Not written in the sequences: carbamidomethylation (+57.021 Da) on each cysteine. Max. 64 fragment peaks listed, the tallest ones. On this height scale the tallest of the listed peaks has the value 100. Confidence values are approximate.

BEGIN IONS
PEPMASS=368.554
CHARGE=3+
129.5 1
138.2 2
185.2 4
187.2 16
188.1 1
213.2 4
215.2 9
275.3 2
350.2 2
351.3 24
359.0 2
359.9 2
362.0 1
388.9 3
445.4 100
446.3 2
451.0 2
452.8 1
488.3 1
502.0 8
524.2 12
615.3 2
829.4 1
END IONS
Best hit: TLLCIIDKK, 99%
Calculated mass: 1102.6420 Da; Bond coverage: 5 of 8; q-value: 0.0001; Residues the ladder does not order: I5-D7
Assignments: 445.4 = y7++, 187.2 = a2, 215.2 = b2, 502.0 = y8++, 388.9 = y6++, 275.3 = y2, 829.4 = b7, 488.3 = b4

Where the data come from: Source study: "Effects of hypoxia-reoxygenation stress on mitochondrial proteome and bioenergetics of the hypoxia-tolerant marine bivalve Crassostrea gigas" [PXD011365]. The sample was taken from Magallana gigas. Sample details: material: gill mitochondria; extract: phosphoprotein-enriched mitochondrial proteins. Proteins were digested with trypsin. Fragment m/z values are accurate only to about 0.5.